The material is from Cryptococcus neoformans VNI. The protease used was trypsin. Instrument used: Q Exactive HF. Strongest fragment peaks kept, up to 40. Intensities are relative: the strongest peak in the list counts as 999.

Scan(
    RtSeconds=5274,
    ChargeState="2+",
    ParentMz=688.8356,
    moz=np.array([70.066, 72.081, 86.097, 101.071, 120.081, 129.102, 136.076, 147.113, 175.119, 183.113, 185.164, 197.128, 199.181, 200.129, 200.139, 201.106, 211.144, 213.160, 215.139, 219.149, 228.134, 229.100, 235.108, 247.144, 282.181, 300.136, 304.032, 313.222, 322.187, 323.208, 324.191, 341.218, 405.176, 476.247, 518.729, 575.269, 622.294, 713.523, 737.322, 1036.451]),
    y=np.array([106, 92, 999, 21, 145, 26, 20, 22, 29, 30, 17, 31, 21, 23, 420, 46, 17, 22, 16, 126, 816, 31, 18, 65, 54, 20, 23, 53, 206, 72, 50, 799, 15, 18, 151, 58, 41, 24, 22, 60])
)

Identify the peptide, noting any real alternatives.
NLLPMADNADFR
How sure: confident, 99%

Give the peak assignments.
70.07 is Imm-P | 86.10 is Imm-L/I | 120.08 is Imm-F | 175.12 is y1 | 200.14 is a2 | 201.11 is internal PM-28 | 211.14 is internal LP | 228.13 is b2 | 229.10 is internal PM | 300.14 is internal PMA | 313.22 is a3 | 322.19 is y2 | 323.21 is b3-18 | 324.19 is b3-17 | 341.22 is b3 | 518.73 is y9^2 | 575.27 is y10^2 | 622.29 is y5 | 737.32 is y6 | 1036.45 is y9

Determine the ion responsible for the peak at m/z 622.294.
The ion y5 gives the peak at m/z 622.294; it corresponds to the last 5 residues (NADFR), charge 1+.

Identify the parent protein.
Alpha-1,4 glucan phosphorylase (CNAG_06666, J9VRE2), residues 606 to 617.